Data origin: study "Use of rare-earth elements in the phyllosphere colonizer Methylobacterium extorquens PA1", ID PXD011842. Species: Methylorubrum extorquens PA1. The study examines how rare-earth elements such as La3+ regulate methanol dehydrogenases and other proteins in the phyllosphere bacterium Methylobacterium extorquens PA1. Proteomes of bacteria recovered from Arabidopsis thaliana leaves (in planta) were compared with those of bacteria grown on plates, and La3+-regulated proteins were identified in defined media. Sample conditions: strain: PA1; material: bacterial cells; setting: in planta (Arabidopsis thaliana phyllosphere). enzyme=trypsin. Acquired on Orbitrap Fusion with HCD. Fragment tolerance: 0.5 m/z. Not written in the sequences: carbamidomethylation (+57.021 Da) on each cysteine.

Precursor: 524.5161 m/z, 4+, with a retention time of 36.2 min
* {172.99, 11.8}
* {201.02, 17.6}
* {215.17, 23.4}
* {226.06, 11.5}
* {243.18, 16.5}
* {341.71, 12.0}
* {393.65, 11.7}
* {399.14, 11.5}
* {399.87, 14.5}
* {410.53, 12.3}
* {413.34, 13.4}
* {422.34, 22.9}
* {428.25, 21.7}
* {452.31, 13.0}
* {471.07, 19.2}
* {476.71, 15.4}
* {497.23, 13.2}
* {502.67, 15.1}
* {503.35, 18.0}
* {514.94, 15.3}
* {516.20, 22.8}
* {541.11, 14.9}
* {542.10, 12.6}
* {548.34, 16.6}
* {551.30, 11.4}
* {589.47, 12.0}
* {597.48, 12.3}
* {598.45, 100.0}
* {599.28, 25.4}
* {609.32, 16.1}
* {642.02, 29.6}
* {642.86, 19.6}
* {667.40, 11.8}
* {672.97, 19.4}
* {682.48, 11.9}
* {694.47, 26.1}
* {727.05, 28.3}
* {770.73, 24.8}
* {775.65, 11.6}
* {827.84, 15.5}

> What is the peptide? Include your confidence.
LEAELSGLSPQQDKADHTR 0.99

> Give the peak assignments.
215.17: a2, 243.18: b2, 413.34: y3, 598.45: y10²⁺, 642.02: y11²⁺, 727.05: y13²⁺, 770.73: y14²⁺

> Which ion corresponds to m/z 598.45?
It is y10²⁺ at m/z 598.45: the last 10 residues (PQQDKADHTR), charge 2+.

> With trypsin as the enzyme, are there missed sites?
1 skipped, after K14.